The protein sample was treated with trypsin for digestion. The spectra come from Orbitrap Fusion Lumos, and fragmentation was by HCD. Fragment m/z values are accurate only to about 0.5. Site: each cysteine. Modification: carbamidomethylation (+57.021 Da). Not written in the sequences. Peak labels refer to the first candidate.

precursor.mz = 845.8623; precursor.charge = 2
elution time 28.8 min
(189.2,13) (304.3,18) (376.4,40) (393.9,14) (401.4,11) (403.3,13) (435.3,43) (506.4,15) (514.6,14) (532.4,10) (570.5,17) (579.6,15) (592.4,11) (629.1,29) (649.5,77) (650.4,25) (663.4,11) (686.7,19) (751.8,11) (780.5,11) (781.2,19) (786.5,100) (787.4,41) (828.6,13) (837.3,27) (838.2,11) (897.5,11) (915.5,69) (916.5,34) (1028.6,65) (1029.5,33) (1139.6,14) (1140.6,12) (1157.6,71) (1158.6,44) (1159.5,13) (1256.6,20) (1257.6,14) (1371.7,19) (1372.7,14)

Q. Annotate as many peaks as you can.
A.
  376.4 y3
  592.4 y5
  649.5 y6
  786.5 y7
  393.9 y7(2+)
  915.5 y8
  1028.6 y9
  1157.6 y10
  579.6 y10(2+)
  1256.6 y11
  629.1 y11(2+)
  1371.7 y12
  686.7 y12(2+)
  751.8 y13(2+)
  780.5 y14(2+)
  189.2 b2
  435.3 b4
  663.4 b6
  897.5 y8-H2O
  1139.6 y10-H2O
  570.5 y10-H2O(2+)
  506.4 a5
  837.3 parent-H2O(2+)
  650.4 y6 isotope
  787.4 y7 isotope
  916.5 y8 isotope
  1029.5 y9 isotope
  1158.6 y10 isotope
  1257.6 y11 isotope
  1372.7 y12 isotope

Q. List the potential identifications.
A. MGMDVELEHGTDNSR - 0.99